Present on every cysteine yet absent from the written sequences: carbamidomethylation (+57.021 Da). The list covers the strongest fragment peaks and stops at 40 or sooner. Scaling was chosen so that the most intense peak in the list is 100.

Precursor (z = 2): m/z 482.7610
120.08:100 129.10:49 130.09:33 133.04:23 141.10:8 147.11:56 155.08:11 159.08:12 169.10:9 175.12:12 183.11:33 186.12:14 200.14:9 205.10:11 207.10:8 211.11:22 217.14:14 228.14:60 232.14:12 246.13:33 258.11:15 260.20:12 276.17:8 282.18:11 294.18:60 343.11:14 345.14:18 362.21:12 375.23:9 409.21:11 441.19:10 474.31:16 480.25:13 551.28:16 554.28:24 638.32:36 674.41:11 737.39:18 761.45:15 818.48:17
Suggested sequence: LNVSAADFK
P(correct): 0.99
Monoisotopic mass: 963.5025 Da; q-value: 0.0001; Residues whose order the peaks leave open: L1-N2
Annotated peaks:
120.08 100 immonium F
129.10 49 y(1)-H2O
130.09 33 y(1)-NH3
133.04 23 ?
141.10 8 ?
147.11 56 y(1)
155.08 11 ?
159.08 12 SA internal
169.10 9 ?
175.12 12 ?
183.11 33 ?
186.12 14 ?
200.14 9 a(2)
205.10 11 ?
207.10 8 ?
211.11 22 b(2)-NH3
217.14 14 ?
228.14 60 b(2)
232.14 12 ?
246.13 33 ?
258.11 15 AAD internal
260.20 12 ?
276.17 8 y(2)-H2O
282.18 11 ?
294.18 60 y(2)
343.11 14 ?
345.14 18 SAAD internal
362.21 12 ?
375.23 9 ?
409.21 11 y(3)
441.19 10 ?
474.31 16 ?
480.25 13 y(4)
551.28 16 y(5)
554.28 24 ?
638.32 36 y(6)
674.41 11 ?
737.39 18 y(7)
761.45 15 ?
818.48 17 ?

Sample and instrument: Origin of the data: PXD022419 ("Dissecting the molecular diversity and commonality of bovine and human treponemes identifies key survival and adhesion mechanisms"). Conditions of this sample: organism: Treponema sp. T19; material: cell pellet. Proteins were digested with trypsin. Measured on Q Exactive.